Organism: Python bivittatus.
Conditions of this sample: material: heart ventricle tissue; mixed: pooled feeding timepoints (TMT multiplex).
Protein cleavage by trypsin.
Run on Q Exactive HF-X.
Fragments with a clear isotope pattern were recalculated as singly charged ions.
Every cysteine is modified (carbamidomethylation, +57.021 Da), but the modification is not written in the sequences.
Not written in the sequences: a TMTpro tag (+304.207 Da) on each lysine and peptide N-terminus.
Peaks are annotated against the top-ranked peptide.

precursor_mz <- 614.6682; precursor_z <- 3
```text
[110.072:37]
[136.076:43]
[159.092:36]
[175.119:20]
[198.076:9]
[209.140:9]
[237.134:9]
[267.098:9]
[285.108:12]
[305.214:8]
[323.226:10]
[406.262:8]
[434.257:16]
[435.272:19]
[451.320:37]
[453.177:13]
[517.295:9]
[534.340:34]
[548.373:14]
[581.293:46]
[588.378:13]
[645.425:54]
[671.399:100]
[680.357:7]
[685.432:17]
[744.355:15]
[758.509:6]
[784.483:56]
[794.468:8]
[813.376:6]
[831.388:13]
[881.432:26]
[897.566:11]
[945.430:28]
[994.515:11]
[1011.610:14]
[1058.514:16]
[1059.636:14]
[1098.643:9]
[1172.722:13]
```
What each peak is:
- 110.07: Imm-H
- 136.08: Imm-Y
- 175.12: y1+
- 209.14: internal HV-CO
- 237.13: internal HV
- 305.21: whole tag
- 406.26: a1+
- 434.26: b1+
- 435.27: y3+
- 517.30: b2-CH4SO+
- 534.34: y4+
- 581.29: b2+
- 671.40: y5+
- 680.36: b3-CH4SO+
- 744.36: b3+
- 784.48: y6+
- 813.38: b4-H2O+
- 831.39: b4+
- 881.43: b5-CH4SO+
- 897.57: y7+
- 945.43: b5+
- 994.52: b6-CH4SO+
- 1011.61: y8+
- 1058.51: b6+
- 1098.64: y9+
Possible peptides:
- EM[Oxidation]YSNIIHVFIR (99%)
Molecular formula: C78[13C]7H133N19[15N]2O22S
Theoretical neutral mass: 1840.9830 Da
Explained intensity: 68%
Taxon: Python bivittatus
Precursor neutral mass: 1840.983 Da
Stretches of unproven order: F10-I11